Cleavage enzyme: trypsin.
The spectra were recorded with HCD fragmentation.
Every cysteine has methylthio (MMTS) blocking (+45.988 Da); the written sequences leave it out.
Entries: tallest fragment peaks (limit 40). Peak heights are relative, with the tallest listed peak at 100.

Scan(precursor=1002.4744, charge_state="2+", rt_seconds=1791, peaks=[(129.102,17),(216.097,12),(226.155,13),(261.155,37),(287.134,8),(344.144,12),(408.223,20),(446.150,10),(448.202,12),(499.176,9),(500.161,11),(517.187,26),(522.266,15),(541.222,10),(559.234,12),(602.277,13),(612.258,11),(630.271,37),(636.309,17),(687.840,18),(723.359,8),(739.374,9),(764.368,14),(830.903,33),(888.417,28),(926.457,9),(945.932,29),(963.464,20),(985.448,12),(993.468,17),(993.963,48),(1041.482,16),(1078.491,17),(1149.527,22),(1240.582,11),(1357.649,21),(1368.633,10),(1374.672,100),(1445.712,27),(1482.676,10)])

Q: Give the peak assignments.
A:
261.155 y2
408.223 y3
522.266 y4
636.309 y5
764.368 y6
963.464 y8
1078.491 y9
1149.527 y10
1374.672 y12
687.840 y12 2+
1445.712 y13
723.359 y13 2+
830.903 y15 2+
888.417 y16 2+
945.932 y17 2+
344.144 b3
559.234 b5
630.271 b6
926.457 b9
1041.482 b10
1240.582 b12
1368.633 b13
1482.676 b14
129.102 y1-H2O
1357.649 y12-NH3
541.222 b5-H2O
612.258 b6-H2O
602.277 a6
993.468 precursor-H2O 2+
993.963 precursor-NH3 2+
216.097 int. SQ
226.155 int. PK
287.134 int. SQA
446.150 int. N[Deamidated]DSQ

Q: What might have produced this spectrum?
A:
1. LN[Deamidated]DSQAPKADAQQNNFNK: 0.99

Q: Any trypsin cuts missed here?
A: 1 altogether: after K8.